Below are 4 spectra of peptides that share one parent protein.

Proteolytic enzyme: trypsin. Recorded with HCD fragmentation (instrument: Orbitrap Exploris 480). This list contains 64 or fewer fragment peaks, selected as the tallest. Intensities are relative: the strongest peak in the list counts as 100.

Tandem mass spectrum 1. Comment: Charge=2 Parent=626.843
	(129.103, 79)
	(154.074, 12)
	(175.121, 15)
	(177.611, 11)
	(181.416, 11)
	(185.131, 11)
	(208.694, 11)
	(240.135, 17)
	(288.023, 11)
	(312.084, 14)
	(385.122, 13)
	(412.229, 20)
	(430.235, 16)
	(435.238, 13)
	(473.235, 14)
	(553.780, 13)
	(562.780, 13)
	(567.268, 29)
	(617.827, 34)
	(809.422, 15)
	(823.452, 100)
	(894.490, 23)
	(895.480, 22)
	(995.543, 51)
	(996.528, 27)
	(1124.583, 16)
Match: KETAPYKYPR (99%)
Peak labels: 823.452 is y6+, 995.543 is y8+, 617.827 is parent-H2O++, 894.490 is y7+, 412.229 is y6++, 240.135 is b2-H2O+, 430.235 is b4+, 1124.583 is y9+, 175.121 is y1+, 553.780 is y9-H2O++, 435.238 is y3+

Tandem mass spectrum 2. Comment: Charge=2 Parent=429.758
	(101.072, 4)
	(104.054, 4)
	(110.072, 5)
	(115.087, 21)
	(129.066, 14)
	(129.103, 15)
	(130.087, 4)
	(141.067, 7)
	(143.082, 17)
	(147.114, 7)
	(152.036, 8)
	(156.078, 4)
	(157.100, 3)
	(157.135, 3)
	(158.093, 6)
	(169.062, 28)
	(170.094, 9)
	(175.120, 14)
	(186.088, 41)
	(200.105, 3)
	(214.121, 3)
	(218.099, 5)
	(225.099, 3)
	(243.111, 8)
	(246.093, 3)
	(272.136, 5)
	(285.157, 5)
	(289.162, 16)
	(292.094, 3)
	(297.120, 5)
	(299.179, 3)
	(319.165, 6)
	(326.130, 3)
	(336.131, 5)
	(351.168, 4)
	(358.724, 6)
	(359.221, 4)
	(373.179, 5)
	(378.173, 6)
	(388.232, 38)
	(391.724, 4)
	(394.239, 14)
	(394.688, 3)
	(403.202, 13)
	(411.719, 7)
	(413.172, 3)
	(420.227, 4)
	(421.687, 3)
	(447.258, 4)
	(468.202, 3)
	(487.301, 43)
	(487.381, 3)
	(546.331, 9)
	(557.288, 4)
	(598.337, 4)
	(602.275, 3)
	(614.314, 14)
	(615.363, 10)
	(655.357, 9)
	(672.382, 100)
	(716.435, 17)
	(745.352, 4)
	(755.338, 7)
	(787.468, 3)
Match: AAGLVKGDK (99%)
Peak labels: 115.087 is a2+, 716.435 is y7+, 143.082 is b2+, 129.103 is y1-H2O+, 394.239 is y8++, 546.331 is y5+, 147.114 is y1+, 319.165 is y3+, 358.724 is y7++, 447.258 is y4+, 130.087 is y1-NH3+, 787.468 is y8+, 200.105 is b3+

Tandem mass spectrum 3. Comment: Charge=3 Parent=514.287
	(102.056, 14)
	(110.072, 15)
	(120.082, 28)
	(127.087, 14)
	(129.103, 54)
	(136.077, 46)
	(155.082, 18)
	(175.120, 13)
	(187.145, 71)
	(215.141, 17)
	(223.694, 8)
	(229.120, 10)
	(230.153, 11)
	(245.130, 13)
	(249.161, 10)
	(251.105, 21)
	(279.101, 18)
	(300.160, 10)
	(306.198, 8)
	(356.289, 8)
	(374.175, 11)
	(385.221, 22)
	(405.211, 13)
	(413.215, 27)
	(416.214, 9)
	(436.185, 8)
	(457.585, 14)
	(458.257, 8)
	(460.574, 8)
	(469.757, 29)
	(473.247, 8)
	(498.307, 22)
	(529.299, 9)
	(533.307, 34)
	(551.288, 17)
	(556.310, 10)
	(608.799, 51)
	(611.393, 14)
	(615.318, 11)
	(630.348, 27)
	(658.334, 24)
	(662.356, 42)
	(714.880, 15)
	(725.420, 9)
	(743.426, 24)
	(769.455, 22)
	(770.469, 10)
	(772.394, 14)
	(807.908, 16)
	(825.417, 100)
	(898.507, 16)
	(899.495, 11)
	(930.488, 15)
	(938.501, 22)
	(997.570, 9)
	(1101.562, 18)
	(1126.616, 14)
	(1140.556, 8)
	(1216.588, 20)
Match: IGPFEVESALITHK (99%)
Peak labels: 129.103 is y1-H2O+, 120.082 is F immonium, 385.221 is y3+, 498.307 is y4+, 769.455 is y7+, 898.507 is y8+, 110.072 is H immonium, 102.056 is E immonium, 772.394 is b7+, 457.585 is y12+++, 611.393 is y5+, 1126.616 is y10+, 997.570 is y9+, 306.198 is y5++
Likely also present: TLTKADIVDYIYEKTER, charge 4, m/z 515.28; its peaks: 175.120 is y1+, 215.141 is b2+, 405.211 is y3+, 533.307 is y4+, 630.348 is b6+, 825.417 is y6+, 938.501 is y7+, 1101.562 is y8+, 1216.588 is y9+

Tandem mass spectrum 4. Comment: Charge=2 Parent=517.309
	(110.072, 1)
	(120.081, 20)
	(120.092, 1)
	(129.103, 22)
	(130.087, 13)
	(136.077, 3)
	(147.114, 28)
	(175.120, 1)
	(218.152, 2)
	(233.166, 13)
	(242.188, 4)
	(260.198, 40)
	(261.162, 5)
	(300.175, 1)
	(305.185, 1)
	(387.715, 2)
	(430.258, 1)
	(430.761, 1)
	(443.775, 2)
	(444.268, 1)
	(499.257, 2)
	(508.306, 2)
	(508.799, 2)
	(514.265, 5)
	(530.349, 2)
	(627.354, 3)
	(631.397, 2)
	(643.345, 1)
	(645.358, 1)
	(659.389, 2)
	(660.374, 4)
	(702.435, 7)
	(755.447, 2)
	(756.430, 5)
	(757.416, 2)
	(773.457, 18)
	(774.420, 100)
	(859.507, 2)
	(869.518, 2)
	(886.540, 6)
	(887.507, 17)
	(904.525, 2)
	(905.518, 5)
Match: FLIREDLK (99%)
Peak labels: 774.420 is b6+, 260.198 is y2+, 147.114 is y1+, 129.103 is y1-H2O+, 120.081 is F immonium, 773.457 is y6+, 887.507 is b7+, 233.166 is a2+, 130.087 is y1-NH3+, 886.540 is y7+, 261.162 is b2+, 756.430 is y6-NH3+, 514.265 is internal IRED, 660.374 is y5+, 242.188 is y2-H2O+, 659.389 is b5+, 387.715 is b6++, 859.507 is a7+, 530.349 is b4+, 443.775 is y7++, 755.447 is y6-H2O+, 508.306 is parent-H2O++, 508.799 is parent-NH3++, 631.397 is a5+, 869.518 is y7-NH3+, 643.345 is y5-NH3+

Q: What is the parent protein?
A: Acyl-CoA synthetase (C3Y92_09050, A0A4P6HLD0, Solidesulfovibrio carbinolicus).

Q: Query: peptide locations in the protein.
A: AAGLVKGDK (76-84), FLIREDLK (297-304), IGPFEVESALITHK (453-466), KETAPYKYPR (511-520).

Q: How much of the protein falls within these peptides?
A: A total of 41 of 550 residues (7%).